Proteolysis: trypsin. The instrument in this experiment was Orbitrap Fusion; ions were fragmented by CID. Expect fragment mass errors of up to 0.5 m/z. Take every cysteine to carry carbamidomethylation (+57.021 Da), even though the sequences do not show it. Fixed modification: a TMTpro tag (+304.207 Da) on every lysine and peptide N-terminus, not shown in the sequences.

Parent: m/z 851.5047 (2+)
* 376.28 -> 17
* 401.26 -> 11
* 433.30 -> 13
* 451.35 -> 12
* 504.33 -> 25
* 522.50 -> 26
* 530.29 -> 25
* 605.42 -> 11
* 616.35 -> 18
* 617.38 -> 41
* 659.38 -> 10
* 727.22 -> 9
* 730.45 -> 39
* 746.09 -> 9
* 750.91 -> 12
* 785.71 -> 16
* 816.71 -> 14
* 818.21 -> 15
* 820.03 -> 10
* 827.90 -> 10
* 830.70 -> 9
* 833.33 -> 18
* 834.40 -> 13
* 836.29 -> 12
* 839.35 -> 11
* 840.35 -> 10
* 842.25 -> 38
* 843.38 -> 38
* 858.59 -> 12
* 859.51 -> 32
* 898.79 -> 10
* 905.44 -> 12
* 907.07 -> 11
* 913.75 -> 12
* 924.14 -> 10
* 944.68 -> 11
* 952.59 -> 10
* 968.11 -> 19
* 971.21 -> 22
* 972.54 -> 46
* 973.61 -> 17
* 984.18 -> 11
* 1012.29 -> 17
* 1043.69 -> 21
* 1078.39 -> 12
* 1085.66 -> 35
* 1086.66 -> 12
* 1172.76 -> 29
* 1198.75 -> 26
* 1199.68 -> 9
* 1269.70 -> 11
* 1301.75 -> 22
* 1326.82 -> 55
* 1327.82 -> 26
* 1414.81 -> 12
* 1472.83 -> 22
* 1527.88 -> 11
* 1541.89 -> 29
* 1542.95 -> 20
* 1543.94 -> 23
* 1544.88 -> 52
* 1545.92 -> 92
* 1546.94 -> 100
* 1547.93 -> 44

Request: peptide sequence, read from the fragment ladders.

Neutral precursor mass: 1700.995 Da, from m/z 851.5047 at charge 2+.

y-ion ladder, read starting at the C-terminus, from H2O plus a proton (19.018):
y? 401.26: +382.24 = a gap, left open
y? 530.29: +129.03 = E
y? 659.38: +129.09 = E
y? 843.38: +184.00 = a mass that would fit A + L/I, or P + S
y? 972.54: +129.16 = E
y? 1085.66: +113.12 = L/I
y? 1198.75: +113.09 = L/I
y? 1269.70: +70.95 = A
y? 1326.82: +57.12 = G
What is left from the last y ion to MH+: 375.18 = A with the terminal +304.21

b ladder, read from the N-terminal end, beginning with a proton (1.007):
b1 376.28: +375.27 = A with the terminal +304.21
b2 433.30: +57.02 = G
b3 504.33: +71.03 = A
b4 617.38: +113.05 = L/I
b6 859.51: +242.13 = a mass that would fit E + L/I, or N + Q
b8 1043.69: +184.18 = a mass that would fit A + L/I, or P + S
b9 1172.76: +129.07 = E
b10 1301.75: +128.99 = E
b11 1414.81: +113.06 = L/I
b12 1527.88: +113.07 = L/I
The gap from the last b ion to the whole peptide (MH+, less water) is 156.11, which corresponds to R

These singly charged ions give only part of the sequence: AGALLE[184.18]EELLR. L = Leu or Ile.

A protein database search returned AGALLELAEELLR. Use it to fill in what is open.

The gap of 184.18 is LA, calculated 184.121.
Whole peptide: calculated 1701.000 Da, measured 1700.995.

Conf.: 99%
Ion assignments:
376.28,b(1)
401.26,y(3)
433.30,b(2)
504.33,b(3)
530.29,y(4)
617.38,b(4)
659.38,y(5)
730.45,y(6) or b(5)
842.25,precursor-H2O²⁺
843.38,y(7)
859.51,b(6)
944.68,a(7)
972.54,y(8)
973.61,y(8)+i
1043.69,b(8)
1085.66,y(9)
1086.66,y(9)+i
1172.76,b(9)
1198.75,y(10)
1199.68,y(10)+i
1269.70,y(11)
1301.75,b(10)
1326.82,y(12)
1327.82,y(12)+i
1414.81,b(11)
1527.88,b(12)